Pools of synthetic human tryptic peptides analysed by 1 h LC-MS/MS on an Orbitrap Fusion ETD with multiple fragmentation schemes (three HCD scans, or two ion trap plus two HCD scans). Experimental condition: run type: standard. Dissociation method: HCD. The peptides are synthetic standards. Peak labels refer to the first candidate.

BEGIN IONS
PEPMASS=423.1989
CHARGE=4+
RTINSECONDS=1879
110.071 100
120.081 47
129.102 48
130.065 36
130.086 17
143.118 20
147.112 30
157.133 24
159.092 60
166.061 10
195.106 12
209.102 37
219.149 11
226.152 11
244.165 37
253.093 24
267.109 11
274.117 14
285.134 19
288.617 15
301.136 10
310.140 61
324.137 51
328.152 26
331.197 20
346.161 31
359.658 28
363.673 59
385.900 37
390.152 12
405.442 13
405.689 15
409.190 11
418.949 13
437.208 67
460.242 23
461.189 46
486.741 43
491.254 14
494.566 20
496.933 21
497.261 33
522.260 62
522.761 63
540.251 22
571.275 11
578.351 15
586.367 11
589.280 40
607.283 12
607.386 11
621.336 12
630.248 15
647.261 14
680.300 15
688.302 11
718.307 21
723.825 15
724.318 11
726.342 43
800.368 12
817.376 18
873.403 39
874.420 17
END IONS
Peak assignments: 110.071 (immonium H), 120.081 (immonium F), 129.102 (y1-H2O), 130.086 (y1-NH3), 147.112 (y1), 159.092 (immonium W), 209.102 (b2), 226.152 (y2-H2O), 244.165 (y2), 253.093 (internal HD), 267.109 (internal HE), 285.134 (internal FH), 324.137 (b5²⁺), 328.152 (b3-H2O), 331.197 (y3), 346.161 (b3), 359.658 (b6²⁺), 363.673 (y6²⁺), 390.152 (internal HHD), 405.442 (y13⁴⁺), 405.689 (y13⁴⁺ 13C), 409.190 (b7²⁺), 437.208 (y7²⁺), 460.242 (y4), 461.189 (b4), 486.741 (y8²⁺), 494.566 (y12³⁺), 522.260 (y9²⁺), 522.761 (y9²⁺ 13C), 540.251 (y13³⁺), 571.275 (y5-H2O), 589.280 (y5), 647.261 (b5), 680.300 (b11²⁺), 718.307 (b6), 726.342 (y6), 817.376 (b7), 873.403 (y7)
Suggested sequence: AHHDWAVFHEESPK
Assignment confidence: 0.99
Formula: C77H104N22O22 | Precursor error: -1.8 ppm | Measured neutral mass: 1688.766 Da | Residues whose order the peaks leave open: none